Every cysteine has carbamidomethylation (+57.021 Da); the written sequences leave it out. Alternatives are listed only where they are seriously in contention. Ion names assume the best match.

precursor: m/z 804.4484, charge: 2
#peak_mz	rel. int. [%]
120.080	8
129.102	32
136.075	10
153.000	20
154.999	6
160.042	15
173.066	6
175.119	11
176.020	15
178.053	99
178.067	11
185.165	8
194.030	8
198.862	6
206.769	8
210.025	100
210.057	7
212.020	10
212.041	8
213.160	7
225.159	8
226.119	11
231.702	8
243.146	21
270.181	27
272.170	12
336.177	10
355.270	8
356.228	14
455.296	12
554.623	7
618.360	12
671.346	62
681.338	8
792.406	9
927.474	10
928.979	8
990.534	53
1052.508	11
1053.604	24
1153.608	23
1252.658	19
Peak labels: {"imm. Y": 136.075, "y1+": 175.119, "b2-NH3+": 226.119, "b2+": 243.146, "y2+": 272.170, "b3+": 356.228, "b4+": 455.296, "b5+": 618.360, "y9+": 990.534, "b9+": 1053.604, "y10+": 1153.608, "y11+": 1252.658}
Ranked matches: {"NKIVYPPQLPGEPR": "firm, 99%"}
PTMs: none; Mass error: -0.5 ppm; Share of listed intensity explained: 29%; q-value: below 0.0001

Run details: Species listed for the study: Homo sapiens and Mus musculus. Peptides were produced with trypsin as the protease. Note that the instrument was Q Exactive.